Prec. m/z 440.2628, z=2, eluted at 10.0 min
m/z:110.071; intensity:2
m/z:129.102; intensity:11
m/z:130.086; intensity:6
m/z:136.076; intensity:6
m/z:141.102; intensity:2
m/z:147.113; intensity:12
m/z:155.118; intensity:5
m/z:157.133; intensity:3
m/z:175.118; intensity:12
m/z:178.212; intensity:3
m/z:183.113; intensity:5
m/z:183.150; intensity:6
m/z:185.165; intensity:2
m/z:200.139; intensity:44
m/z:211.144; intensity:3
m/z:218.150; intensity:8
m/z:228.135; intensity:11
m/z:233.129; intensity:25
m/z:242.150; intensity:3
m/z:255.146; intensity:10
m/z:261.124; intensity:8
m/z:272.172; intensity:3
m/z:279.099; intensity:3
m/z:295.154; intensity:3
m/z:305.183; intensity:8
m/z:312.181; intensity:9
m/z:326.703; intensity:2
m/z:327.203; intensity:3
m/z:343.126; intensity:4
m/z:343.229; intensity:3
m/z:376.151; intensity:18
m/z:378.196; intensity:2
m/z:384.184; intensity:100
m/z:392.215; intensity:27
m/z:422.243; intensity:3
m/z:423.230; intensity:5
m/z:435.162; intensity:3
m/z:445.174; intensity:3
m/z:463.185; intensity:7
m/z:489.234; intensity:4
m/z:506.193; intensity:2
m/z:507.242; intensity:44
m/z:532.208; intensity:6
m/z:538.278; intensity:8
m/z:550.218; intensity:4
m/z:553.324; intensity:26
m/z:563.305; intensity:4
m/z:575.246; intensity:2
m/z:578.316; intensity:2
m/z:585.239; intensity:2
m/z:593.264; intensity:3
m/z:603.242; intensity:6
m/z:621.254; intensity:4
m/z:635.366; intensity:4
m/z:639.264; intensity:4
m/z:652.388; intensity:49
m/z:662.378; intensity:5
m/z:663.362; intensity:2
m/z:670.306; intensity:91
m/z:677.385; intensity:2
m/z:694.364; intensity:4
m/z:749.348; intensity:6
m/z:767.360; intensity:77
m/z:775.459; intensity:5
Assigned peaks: y1 = 175.118 | y2 = 312.181 | y4 = 553.324 | y5 = 652.388 | y5(2+) = 326.703 | b2 = 228.135 | b3 = 327.203 | y2-NH3 = 295.154 | y5-NH3 = 635.366 | a2 = 200.139 | imm. H = 110.071
Putative peptide: NIVLQHR
How sure: about even
Neutral mass: 878.511 Da

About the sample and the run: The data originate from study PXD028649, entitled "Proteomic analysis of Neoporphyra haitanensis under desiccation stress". Organism(s): Pyropia haitanensis. Experimental condition: material: thalli; treatment: hydrated (control). The digest was prepared with trypsin. Acquisition details: instrument Orbitrap Fusion Lumos, fragmentation HCD.